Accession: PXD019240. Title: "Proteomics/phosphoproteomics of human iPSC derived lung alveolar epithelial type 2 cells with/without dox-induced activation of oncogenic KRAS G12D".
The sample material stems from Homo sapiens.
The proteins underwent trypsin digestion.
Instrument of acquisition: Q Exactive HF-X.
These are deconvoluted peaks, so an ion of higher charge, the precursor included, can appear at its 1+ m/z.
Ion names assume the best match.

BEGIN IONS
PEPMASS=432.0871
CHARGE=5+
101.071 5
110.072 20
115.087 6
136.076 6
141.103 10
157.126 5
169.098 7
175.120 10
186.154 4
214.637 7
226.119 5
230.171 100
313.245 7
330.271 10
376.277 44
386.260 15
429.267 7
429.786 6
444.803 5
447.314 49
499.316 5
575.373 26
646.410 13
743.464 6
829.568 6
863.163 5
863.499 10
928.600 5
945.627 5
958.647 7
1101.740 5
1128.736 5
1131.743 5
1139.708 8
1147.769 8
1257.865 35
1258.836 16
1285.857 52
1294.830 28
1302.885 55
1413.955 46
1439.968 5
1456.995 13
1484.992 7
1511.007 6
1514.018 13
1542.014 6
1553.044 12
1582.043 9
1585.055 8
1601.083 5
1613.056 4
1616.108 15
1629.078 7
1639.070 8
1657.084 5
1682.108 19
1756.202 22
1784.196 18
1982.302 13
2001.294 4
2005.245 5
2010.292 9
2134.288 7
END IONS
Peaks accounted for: 230.171 [cleaved tag], 447.314 [y2], 1413.955 [b8], 376.277 [y1], 575.373 [y4], 646.410 [y5], 1582.043 [b10], 1639.070 [b11], 743.464 [y6], 1511.007 [b9], 101.071 [a2], 226.119 [internal PAG]
Peptide call: AGAAK[TMT6plex]AK[TMT6plex]K[TMT6plex]PAGAAK[TMT6plex] - 85%
Modified residues: a TMT 6/10/11-plex tag on K5, a TMT 6/10/11-plex tag on K7, a TMT 6/10/11-plex tag on K8 and a TMT 6/10/11-plex tag on K14
Elemental formula: C86[13C]16H178N22[15N]4O23
Matched intensity: 35%
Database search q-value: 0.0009
Protein: Histone H1.4 (H1-4, P10412)
Taxon: Homo sapiens
Neutral mass: 2155.399 Da
Order not fixed by the main ion series: A1-K8